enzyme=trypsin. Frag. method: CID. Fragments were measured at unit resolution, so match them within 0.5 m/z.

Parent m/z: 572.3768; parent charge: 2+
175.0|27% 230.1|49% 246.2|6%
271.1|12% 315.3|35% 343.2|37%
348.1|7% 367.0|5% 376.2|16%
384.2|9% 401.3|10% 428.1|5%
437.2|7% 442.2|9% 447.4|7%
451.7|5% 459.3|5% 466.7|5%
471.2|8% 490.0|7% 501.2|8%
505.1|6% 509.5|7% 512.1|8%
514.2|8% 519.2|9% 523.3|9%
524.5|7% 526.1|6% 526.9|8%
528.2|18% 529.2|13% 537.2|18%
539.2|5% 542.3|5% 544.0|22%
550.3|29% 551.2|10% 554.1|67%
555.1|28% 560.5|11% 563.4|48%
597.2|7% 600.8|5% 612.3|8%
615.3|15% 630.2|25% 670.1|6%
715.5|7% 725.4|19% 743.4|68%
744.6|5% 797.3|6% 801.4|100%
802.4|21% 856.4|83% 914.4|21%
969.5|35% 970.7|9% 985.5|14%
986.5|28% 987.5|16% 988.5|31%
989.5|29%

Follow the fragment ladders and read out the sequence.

The neutral mass calculated from the precursor m/z 572.3768 and charge 2+ is 1142.739 Da.

Reading the y ions from the C-terminus, with water plus a proton (19.018) as the start:
y1 175.0: +156.0 = R
y(n) 514.2: +339.2 = unidentified residues
y(n) 615.3: +101.1 = T
y(n) 801.4: +186.1 = W
Spacing between the final y ion and MH+: 342.3 = L/I with the terminal +229.16

b ladder (N-terminus first), start = proton (1.007):
b1 343.2: +342.2 = L/I with the terminal +229.16
b2 529.2: +186.0 = W
b3 630.2: +101.0 = T
b4 743.4: +113.2 = L/I
b5 856.4: +113.0 = L/I
b6 969.5: +113.1 = L/I
From the final b ion to the full peptide (MH+, water subtracted): 156.2 = R

Match: [TMT6plex]-IWTIILR, calculated mass 1142.738 Da. The masses do not tell L from I, so that choice is not read from the ladders.

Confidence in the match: near certain, 99%
Peak assignments:
y1 175.0
y2-17 271.1
a1 315.3
b1 343.2
y3-17 384.2
y3 or y6^2+ 401.3
a2 501.2
y4 514.2
b2 529.2
prec-18^2+ 563.4
b3-18 612.3
y5 615.3
b3 630.2
b4-18 725.4
b4 743.4
y6 801.4
y6 isotope 802.4
b5 856.4
b6 969.5
b6 isotope 970.7